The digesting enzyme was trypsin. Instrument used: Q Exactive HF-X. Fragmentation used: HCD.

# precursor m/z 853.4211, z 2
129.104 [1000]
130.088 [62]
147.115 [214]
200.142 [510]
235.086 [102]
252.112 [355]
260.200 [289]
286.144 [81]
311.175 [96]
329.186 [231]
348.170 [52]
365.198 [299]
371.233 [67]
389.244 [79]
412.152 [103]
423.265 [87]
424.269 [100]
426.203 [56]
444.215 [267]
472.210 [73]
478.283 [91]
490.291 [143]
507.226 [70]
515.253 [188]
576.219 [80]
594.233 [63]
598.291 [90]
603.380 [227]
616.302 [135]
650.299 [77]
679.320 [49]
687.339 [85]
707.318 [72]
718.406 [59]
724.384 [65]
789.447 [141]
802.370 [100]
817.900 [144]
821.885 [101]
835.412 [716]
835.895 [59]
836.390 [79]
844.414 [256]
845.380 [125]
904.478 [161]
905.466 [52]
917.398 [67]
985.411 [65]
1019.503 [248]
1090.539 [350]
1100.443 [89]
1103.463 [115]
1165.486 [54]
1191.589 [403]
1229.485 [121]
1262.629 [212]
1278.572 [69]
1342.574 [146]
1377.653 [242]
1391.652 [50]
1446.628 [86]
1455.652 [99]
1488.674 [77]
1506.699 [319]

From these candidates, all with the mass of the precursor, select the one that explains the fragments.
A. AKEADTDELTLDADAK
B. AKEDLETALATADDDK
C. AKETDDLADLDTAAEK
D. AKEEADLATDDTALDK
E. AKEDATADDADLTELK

Result: E, AKEDATADDADLTELK.

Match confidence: secure
Peaks accounted for:
- 147.12: y1
- 260.20: y2
- 389.24: y3
- 490.29: y4
- 603.38: y5
- 718.41: y6
- 789.45: y7
- 904.48: y8
- 1019.50: y9
- 1090.54: y10
- 1191.59: y11
- 1262.63: y12
- 1377.65: y13
- 1506.70: y14
- 817.90: y15 2+
- 200.14: b2
- 329.19: b3
- 444.22: b4
- 515.25: b5
- 616.30: b6
- 687.34: b7
- 802.37: b8
- 917.40: b9
- 1103.46: b11
- 1446.63: b14
- 129.10: y1-H2O
- 130.09: y1-NH3
- 371.23: y3-H2O
- 311.18: b3-H2O
- 426.20: b4-H2O
- 598.29: b6-H2O
- 650.30: b13-H2O 2+
- 844.41: precursor-H2O 2+